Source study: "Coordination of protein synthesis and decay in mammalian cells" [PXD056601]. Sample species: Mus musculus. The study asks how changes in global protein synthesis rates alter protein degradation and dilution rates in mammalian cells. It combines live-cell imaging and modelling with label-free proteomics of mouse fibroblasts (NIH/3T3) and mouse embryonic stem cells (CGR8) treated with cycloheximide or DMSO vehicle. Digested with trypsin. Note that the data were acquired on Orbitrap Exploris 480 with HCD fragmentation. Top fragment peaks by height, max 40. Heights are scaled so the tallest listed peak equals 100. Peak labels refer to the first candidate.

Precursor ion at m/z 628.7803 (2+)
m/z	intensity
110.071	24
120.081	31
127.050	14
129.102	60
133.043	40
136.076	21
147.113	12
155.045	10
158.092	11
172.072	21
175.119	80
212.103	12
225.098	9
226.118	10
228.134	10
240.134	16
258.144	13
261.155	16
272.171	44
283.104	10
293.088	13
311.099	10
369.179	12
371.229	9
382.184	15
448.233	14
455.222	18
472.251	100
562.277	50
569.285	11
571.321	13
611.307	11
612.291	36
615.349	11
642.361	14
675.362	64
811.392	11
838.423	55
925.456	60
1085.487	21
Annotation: 133.04 [imm C(cam)], 136.08 [imm Y], 155.05 [b2-NH3], 158.09 [y1-NH3], 172.07 [b2], 175.12 [y1], 228.13 [int. LN], 448.23 [y3], 562.28 [y4], 675.36 [y5], 838.42 [y6], 925.46 [y7], 1085.49 [y8]
Assignment: GNC[Carbamidomethyl]SYLNC[Carbamidomethyl]LR (almost certain, 99%)
PTMs: carbamidomethylation on C3 and carbamidomethylation on C8; Formula: C50H81N17O17S2; Precursor mass error: +1.8 ppm; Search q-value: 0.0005; Protein's organism: Mus musculus; Neutral mass: 1255.546 Da